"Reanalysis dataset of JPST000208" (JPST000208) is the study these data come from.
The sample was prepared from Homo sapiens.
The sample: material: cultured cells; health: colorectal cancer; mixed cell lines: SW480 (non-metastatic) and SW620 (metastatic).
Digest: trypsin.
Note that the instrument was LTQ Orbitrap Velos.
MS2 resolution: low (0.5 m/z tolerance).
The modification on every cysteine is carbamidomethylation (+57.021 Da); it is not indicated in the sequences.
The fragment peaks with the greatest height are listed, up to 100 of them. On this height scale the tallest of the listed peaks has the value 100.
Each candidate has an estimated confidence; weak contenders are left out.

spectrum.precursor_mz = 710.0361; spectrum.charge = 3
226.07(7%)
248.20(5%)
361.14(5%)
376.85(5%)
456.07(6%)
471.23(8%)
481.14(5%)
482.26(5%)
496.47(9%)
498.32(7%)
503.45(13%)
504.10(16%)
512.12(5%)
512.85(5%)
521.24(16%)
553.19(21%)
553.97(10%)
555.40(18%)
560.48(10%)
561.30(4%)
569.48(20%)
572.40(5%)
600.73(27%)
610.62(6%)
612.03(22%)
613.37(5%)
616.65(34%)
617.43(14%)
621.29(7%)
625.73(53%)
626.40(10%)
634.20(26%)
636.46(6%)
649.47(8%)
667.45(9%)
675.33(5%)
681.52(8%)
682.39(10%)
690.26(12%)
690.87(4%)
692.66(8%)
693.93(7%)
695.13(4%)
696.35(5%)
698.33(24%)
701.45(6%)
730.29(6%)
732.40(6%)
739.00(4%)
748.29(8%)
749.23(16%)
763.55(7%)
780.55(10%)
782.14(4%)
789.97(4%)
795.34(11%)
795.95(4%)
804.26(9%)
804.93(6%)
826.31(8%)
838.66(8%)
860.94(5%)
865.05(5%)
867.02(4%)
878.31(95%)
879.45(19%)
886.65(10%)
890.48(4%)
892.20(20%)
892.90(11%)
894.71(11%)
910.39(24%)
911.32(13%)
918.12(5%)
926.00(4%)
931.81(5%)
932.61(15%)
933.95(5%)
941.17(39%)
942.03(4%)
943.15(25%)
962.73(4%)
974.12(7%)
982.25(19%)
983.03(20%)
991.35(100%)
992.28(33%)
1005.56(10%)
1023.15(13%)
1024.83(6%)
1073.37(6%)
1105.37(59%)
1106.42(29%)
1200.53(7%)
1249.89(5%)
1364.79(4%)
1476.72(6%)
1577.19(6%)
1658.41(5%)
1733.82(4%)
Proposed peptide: ENPKVVNEINIEDLCLTK (almost certain)
Precursor mass error: -0.8 ppm
Protein: CDGSH iron-sulfur domain-containing protein 2 (CISD2, Q8N5K1)
Protein positions: 78-95
Organism: Homo sapiens
Measured neutral mass: 2127.086 Da
Order not shown by the fragments: E1-N2, K4-E8, T17-K18
What each peak is:
- 361.14: y3
- 521.24: y4
- 634.20: y5
- 749.23: y6
- 878.31: y7
- 991.35: y8
- 1105.37: y9
- 553.19: y9^2+
- 894.71: y15^2+
- 943.15: y16^2+
- 910.39: b8
- 512.12: b9^2+
- 569.48: b10^2+
- 625.73: b11^2+
- 690.26: b12^2+
- 748.29: b13^2+
- 804.26: b14^2+
- 941.17: b16^2+
- 504.10: y4-17
- 1200.53: y10-18
- 600.73: y10-18^2+
- 933.95: y16-18^2+
- 616.65: b11-18^2+
- 795.34: b14-18^2+
- 931.81: b16-18^2+
- 879.45: y7 isotope
- 911.32: b8 isotope
- 992.28: y8 isotope
- 1106.42: y9 isotope